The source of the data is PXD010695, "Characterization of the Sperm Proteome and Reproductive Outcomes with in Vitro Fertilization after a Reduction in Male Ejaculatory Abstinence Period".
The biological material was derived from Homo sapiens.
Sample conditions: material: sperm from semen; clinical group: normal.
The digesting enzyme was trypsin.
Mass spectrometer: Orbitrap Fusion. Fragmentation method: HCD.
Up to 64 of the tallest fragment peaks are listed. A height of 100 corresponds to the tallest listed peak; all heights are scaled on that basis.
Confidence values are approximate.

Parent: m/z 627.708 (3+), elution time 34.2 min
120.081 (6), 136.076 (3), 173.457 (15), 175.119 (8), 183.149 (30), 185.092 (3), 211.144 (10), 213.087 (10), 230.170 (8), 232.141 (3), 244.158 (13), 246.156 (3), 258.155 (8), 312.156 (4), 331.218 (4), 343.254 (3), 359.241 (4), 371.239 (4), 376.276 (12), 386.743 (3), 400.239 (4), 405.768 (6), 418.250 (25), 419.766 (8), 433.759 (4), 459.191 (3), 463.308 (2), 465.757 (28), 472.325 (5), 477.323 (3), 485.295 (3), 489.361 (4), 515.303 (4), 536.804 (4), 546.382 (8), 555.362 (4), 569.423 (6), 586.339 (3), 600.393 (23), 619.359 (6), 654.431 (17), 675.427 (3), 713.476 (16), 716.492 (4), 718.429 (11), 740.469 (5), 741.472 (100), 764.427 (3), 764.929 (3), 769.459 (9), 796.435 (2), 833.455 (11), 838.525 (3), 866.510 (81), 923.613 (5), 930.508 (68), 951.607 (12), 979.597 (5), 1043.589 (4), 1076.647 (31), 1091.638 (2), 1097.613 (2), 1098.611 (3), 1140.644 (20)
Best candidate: (tmt)-TSPILPLPDVM(ox)LLAR [very strong, 99%]
Mods: a TMT 6/10/11-plex tag on the N-terminus and oxidation on M11 | Intensity explained: 77% | Bonds covered: 13 of 14 | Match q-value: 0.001 | Measured neutral mass: 1880.102 Da | Stretches of unproven order: none
Fragment annotation: 175.119 is y1; 183.149 is internal PI-CO; 185.092 is internal SP; 211.144 is internal PI; 213.087 is internal PD; 230.170 is tag ion; 246.156 is y2; 312.156 is internal PDV; 331.218 is b1; 359.241 is y3; 400.239 is b2-H2O; 418.250 is b2; 433.759 is y8-CH4SO++; 459.191 is internal PDVM(ox); 465.757 is y8++; 472.325 is y4; 515.303 is b3; 555.362 is y5-CH4SO; 619.359 is y5; 654.431 is y6-CH4SO; 713.476 is a5; 718.429 is y6; 741.472 is b5; 769.459 is y7-CH4SO; 833.455 is y7; 838.525 is b6; 866.510 is y8-CH4SO; 923.613 is a7; 930.508 is y8; 951.607 is b7; 979.597 is y9-CH4SO; 1043.589 is y9; 1076.647 is y10-CH4SO; 1140.644 is y10